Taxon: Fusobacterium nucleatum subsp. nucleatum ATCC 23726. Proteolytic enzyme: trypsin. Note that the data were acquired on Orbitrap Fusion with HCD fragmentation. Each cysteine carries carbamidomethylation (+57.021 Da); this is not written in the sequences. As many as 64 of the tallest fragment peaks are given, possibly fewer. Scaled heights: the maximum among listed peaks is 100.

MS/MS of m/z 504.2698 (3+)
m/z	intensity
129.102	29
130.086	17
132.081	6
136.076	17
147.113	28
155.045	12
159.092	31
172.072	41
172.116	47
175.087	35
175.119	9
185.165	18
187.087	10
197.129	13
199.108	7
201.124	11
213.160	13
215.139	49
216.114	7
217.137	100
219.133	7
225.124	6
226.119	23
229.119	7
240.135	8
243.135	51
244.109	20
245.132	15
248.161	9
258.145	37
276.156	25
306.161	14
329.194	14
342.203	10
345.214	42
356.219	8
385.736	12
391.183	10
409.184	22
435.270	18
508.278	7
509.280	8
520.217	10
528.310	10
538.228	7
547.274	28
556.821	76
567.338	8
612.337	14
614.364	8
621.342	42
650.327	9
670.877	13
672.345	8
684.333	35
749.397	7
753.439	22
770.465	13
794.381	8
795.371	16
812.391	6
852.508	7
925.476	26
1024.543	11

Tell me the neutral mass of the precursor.
With 1.00728 as the proton mass, (m/z − 1.00728) × 3 = 1509.788 Da.

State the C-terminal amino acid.
That is lysine (K).

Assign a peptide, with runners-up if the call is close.
MLELVLQHGVDEK (secure, 99%)

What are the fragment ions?
m/z 129.102: y1-H2O
m/z 130.086: y1-NH3
m/z 147.113: y1
m/z 187.087: y3-H2O²⁺
m/z 217.137: a2
m/z 245.132: b2
m/z 258.145: y2-H2O
m/z 276.156: y2
m/z 342.203: internal ELV
m/z 356.219: internal LEL
m/z 391.183: y3
m/z 409.184: internal HGVD
m/z 547.274: y5
m/z 684.333: y6
m/z 794.381: y7-H2O
m/z 795.371: y7-NH3
m/z 812.391: y7
m/z 925.476: y8
m/z 1024.543: y9

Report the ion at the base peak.
m/z 217.137 corresponds to a2, i.e. the first 2 residues (ML), charge 1+, minus CO.

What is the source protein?
ParB/Sulfiredoxin domain-containing protein (HMPREF0397_1791, D5RF06), residues 155 to 167.

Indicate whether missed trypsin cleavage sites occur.
Count: 0.